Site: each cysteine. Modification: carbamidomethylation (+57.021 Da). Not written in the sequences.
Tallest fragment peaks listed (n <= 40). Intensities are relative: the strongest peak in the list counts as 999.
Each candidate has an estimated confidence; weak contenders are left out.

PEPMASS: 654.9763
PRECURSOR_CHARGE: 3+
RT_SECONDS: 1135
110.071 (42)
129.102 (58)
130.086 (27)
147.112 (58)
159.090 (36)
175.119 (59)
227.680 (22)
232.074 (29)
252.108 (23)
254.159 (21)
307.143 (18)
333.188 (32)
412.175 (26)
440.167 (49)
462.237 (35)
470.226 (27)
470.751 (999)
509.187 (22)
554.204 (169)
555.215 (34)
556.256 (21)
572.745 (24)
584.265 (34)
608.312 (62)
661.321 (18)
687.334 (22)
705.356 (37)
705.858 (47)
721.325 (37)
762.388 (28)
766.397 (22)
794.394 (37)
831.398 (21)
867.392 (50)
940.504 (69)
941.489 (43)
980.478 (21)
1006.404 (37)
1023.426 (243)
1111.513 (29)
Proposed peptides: {"ACAHNPTGVDPRPEQWK": "probable"}
Chemical formula: C84H127N27O26S; Precursor error: -4.9 ppm; Share of listed intensity explained: 81%; Bond coverage: 7 of 16; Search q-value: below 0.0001; Residues whose order the peaks leave open: A1-C2, A3-H4, P6-D10, P11-R12, P13-Q15
Marked peaks: 470.751 y7^2, 1023.426 b10, 554.204 b5, 940.504 y7, 608.312 internal PRPEQ, 147.112 y1, 129.102 y1-H2O, 440.167 b4, 705.858 y12^2 13C, 110.071 immonium H, 705.356 y12^2, 1006.404 b10-NH3, 794.394 internal PRPEQW, 159.090 immonium W, 462.237 y7-NH3^2, 333.188 y2, 232.074 b2, 762.388 y13^2, 130.086 y1-NH3, 412.175 a4, 252.108 internal HN, 687.334 y5, 254.159 internal PR

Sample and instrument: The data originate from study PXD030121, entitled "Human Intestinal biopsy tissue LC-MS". The sample analysed here came from Homo sapiens. Sample conditions: material: colon biopsy tissue; clinical group: severe ulcerative colitis; treatment: none (no infliximab history). enzyme=trypsin. Spectra from Orbitrap Exploris 480, fragmentation method HCD.